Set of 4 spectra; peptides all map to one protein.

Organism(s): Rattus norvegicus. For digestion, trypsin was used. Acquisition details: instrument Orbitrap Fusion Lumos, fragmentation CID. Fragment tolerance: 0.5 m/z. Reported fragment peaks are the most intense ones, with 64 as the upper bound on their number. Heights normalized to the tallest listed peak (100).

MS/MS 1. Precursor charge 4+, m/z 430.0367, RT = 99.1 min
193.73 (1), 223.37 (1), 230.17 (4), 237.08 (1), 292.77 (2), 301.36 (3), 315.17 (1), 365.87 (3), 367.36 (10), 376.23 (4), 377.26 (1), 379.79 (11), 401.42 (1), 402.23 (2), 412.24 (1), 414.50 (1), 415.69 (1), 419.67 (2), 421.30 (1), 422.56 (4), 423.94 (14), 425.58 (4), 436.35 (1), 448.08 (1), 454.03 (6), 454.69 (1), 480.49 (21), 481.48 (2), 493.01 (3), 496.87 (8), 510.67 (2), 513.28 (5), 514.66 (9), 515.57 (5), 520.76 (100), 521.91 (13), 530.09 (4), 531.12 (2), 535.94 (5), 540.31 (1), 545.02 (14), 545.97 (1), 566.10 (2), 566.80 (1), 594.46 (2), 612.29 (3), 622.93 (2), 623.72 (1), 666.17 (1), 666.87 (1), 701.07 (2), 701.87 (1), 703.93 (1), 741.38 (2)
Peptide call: (tmt)-RSGVELLK(tmt)K(tmt) [99%]
Peaks accounted for: y1 +K(tmt) (376.23); y2^2 +K(tmt) (367.36); y3^2 +L (423.94); y4^2 +L (480.49); y5^2 +E (545.02); y6^2 +V (594.46); b5^2 (379.79); b7^2 +LL (493.01); b3-NH3 (513.28); b5-NH3 (741.38); y1 isotope (377.26)

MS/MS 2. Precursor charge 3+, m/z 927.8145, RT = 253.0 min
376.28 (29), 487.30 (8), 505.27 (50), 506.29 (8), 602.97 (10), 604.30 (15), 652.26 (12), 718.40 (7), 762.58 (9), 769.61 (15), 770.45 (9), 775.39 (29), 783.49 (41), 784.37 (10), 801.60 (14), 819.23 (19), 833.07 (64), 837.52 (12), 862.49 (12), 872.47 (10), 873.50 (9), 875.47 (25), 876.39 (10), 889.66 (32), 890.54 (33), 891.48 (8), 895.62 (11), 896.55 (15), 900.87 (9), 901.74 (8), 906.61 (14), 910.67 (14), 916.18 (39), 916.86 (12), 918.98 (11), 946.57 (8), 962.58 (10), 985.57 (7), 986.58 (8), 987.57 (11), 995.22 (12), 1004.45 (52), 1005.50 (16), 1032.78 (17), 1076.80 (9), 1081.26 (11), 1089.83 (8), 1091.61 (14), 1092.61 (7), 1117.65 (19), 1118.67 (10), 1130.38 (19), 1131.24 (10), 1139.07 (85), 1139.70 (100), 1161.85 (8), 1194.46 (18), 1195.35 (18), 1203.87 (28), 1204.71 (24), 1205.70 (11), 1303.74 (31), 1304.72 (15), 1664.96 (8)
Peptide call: (tmt)-SGTTWLSEIVDM(ox)VLNDGNVEK(tmt) [99%]
Peaks accounted for: y1 +K(tmt) (376.28); y2 +E (505.27); y3 +V (604.30); y4 +N (718.40); y5 +G (775.39); y6 +D (890.54); y7 +N (1004.45); y8 +L (1117.65); y14^2 (910.67); b5 (762.58); b6 +L (875.47); b7 +S (962.58); b8 +E (1091.61); b9^2 +I (602.97); b10 +V (1303.74); b10^2 (652.26); b12^2 +DM(ox) (783.49); b13 +V (1664.96); b13^2 (833.07); b14^2 +L (889.66); b15^2 +N (946.57); b17^2 +DG (1032.78); b18^2 +N (1089.83); b19^2 +V (1139.07); b20^2 +E (1203.87); y2-H2O (487.30); y6-H2O (872.47); y7-H2O (986.58); y7-NH3 (987.57); b16-H2O^2 (995.22); y2 isotope (506.29); b6 isotope (876.39); y6 isotope (891.48); y7 isotope (1005.50); b8 isotope (1092.61); y8 isotope (1118.67); b10 isotope (1304.72)

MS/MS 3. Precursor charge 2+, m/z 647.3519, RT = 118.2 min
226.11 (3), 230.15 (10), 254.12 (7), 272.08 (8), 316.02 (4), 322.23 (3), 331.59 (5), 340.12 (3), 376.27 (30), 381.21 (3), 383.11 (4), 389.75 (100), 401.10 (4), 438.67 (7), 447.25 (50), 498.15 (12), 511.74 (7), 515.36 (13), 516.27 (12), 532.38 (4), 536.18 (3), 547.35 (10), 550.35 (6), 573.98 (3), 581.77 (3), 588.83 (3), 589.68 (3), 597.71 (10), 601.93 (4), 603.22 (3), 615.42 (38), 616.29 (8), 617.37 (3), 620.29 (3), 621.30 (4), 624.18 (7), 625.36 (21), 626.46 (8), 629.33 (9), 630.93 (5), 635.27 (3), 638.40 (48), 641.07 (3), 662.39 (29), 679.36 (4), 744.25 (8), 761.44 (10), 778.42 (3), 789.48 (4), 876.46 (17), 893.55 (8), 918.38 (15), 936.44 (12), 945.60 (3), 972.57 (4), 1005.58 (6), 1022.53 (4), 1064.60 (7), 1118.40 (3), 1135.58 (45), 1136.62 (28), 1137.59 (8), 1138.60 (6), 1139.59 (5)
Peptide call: (ac)-GTAEDVFRK(tmt) [99%]
Peaks accounted for: y1 +K(tmt) (376.27); y2 +R (532.38); y3 +F (679.36); y4 +V (778.42); y4^2 (389.75); y5 +D (893.55); y5^2 (447.25); y6 +E (1022.53); y7^2 +A (547.35); y8^2 +T (597.71); b3 +(ac)-GTA (272.08); b4 +E (401.10); b6 +DV (615.42); b8 +FR (918.38); y2-NH3 (515.36); y3-NH3 (662.39); y4-NH3 (761.44); y5-NH3 (876.46); y6-NH3 (1005.58); b3-H2O (254.12); b4-H2O (383.11); b5-H2O (498.15); b7-H2O (744.25); prec-H2O^2 (638.40); b6 isotope (616.29)

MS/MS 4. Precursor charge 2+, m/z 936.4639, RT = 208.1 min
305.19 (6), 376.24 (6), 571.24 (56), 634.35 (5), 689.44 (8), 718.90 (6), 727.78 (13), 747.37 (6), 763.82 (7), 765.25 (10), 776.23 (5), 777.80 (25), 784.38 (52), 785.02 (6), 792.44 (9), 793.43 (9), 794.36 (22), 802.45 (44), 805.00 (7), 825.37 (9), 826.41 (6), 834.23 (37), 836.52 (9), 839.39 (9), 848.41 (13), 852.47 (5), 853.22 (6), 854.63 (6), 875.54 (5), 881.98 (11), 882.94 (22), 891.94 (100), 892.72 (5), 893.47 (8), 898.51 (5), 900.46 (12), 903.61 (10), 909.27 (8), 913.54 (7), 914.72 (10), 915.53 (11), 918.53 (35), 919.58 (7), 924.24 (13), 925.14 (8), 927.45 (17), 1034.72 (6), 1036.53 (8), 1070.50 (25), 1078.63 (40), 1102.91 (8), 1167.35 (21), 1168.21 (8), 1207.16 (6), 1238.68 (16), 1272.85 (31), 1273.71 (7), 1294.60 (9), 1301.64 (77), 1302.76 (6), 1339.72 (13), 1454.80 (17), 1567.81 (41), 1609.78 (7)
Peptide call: (tmt)-LSGTTLEFC(cam)TDIQSA [99%]
Peaks accounted for: y3 +QSA (305.19); y6 +TDI (634.35); y7 +C(cam) (794.36); y9 +EF (1070.50); b5 (689.44); b6 +L (802.45); b8 +EF (1078.63); b9 +C(cam) (1238.68); b10 +T (1339.72); b11 +D (1454.80); b12 +I (1567.81); y7-H2O (776.23); b7-H2O (913.54); a7 (903.61); prec-H2O^2 (927.45)

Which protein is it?
Sulfotransferase 1B1 (Sult1b1, P52847).

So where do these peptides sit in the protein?
GTAEDVFRK (2-10), SGTTWLSEIVDMVLNDGNVEK (49-69), RSGVELLKK (91-99), LSGTTLEFCTDIQSA (285-299).

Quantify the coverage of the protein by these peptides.
18% of the protein: 54 of 299 residues.